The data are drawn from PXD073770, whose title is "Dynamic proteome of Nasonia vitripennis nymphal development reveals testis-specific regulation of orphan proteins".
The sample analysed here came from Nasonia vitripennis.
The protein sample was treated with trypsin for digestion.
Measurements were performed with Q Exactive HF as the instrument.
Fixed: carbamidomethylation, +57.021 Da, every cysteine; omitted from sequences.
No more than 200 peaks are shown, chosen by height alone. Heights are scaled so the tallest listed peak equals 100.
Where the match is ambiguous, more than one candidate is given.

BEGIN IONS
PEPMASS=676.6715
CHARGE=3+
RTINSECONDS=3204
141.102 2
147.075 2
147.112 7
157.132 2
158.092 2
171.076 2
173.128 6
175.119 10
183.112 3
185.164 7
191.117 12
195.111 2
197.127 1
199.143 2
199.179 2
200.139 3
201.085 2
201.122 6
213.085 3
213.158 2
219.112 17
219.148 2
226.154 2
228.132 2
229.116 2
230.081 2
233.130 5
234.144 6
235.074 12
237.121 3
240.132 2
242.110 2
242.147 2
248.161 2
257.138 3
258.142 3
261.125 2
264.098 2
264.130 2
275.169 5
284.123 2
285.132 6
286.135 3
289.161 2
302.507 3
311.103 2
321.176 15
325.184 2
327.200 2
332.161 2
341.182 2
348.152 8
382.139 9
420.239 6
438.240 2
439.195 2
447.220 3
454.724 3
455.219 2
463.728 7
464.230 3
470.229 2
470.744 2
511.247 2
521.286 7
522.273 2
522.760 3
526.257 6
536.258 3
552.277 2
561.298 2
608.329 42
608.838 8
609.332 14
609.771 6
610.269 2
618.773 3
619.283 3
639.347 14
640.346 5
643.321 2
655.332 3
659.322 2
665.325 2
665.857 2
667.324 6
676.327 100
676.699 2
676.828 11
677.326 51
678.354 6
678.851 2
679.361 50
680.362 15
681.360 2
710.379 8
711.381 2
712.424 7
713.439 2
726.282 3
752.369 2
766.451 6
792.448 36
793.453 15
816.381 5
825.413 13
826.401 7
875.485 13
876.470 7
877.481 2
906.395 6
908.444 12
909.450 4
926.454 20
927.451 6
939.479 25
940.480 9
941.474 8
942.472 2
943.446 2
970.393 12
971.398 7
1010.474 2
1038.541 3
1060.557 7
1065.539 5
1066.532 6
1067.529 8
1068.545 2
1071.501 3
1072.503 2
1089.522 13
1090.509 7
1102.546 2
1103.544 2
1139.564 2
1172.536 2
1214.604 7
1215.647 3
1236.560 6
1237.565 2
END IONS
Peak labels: {"147.112": "y1 +K", "234.144": "y2 +S", "321.176": "y3 +S", "420.239": "y4 +V", "521.286": "y5 +T", "608.329": "y6 +S", "679.361": "y7 +A", "792.448": "y8 +L", "939.479": "y9 +M[Oxidation]", "1102.546": "y10 +Y", "226.154": "b2 +KP", "341.182": "b3 +D", "526.257": "b5 +AN", "639.347": "b6 +I", "710.379": "b7 +A", "825.413": "b8 +D", "926.454": "b9 +T", "463.728": "b9++", "1089.522": "b10 +Y", "1236.560": "b11 +M[Oxidation]", "618.773": "b11++", "875.485": "y9-CH4SO", "1038.541": "y10-CH4SO", "908.444": "b9-H2O", "454.724": "b9-H2O++", "455.219": "b9-NH3++", "1071.501": "b10-H2O", "536.258": "b10-H2O++", "609.771": "b11-H2O++", "655.332": "precursor-CH4SO+++", "173.128": "internal TV-CO", "183.112": "internal TV-H2O", "200.139": "internal NI-CO", "201.122": "internal TV", "213.085": "internal PD", "228.132": "internal NI", "233.130": "internal M[Oxidation]L-CO", "261.125": "internal M[Oxidation]L", "284.123": "internal PDA", "311.103": "internal YM[Oxidation]", "332.161": "internal M[Oxidation]LA", "511.247": "internal PDANI", "464.230": "b9++ 13C", "609.332": "y6 13C", "610.269": "b11-H2O++ 13C", "640.346": "b6 13C", "680.362": "y7 13C", "681.360": "y7 13C2", "711.381": "b7 13C", "793.453": "y8 13C", "909.450": "b9-H2O 13C", "927.451": "b9 13C", "940.480": "y9 13C", "1072.503": "b10-H2O 13C", "1103.544": "y10 13C", "1237.565": "b11 13C"}
Peptide call: KPDANIADTYM[Oxidation]LASTVSSK
ID confidence: secure
Chemical formula: C86H142N22O32S | Precursor error: +2.2 ppm | Bonds covered: 16 of 18 | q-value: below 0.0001 | Protein match: Phosphoglucomutase-2 (100117450, A0A7M7LLI5)